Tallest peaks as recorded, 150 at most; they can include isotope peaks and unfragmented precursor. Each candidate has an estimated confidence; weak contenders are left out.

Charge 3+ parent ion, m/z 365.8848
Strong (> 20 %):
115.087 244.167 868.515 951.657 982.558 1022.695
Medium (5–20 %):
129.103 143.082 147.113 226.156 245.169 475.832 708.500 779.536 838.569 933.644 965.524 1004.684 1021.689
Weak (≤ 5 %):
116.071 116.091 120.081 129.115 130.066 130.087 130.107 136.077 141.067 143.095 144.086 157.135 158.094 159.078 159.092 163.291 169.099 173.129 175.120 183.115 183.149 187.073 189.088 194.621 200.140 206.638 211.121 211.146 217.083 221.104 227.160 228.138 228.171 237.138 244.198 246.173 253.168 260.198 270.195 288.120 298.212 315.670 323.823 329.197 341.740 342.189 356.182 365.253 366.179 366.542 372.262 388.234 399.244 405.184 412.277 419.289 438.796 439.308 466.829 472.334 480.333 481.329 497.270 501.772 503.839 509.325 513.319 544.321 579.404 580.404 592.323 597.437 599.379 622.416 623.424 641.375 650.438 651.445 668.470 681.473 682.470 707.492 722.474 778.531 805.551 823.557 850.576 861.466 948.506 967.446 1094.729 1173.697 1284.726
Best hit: LNARPGVGGVR
Probability: 99%
Monoisotopic mass: 1094.6309 Da; Error: +1.5 ppm; Matched intensity: 16%; Bonds covered: 7 of 10; Species: Homo sapiens; Measured neutral mass: 1094.633 Da; Residues whose order the peaks leave open: G6-V7, G8-V10
Matched peaks:
- 175.120: y1
- 388.234: y4
- 194.621: y4++
- 544.321: y6
- 641.375: y7
- 399.244: y8++
- 868.515: y9
- 982.558: y10
- 228.138: b2
- 158.094: y1-NH3
- 965.524: y10-NH3
- 592.323: b6-NH3
- 200.140: a2
- 129.115: immonium R

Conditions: The sample was prepared from Homo sapiens. Enzyme used for proteolysis: trypsin. Instrument for these spectra: Orbitrap Exploris 480. Processing: isotope clusters collapsed and converted to charge 1; other peaks left as measured.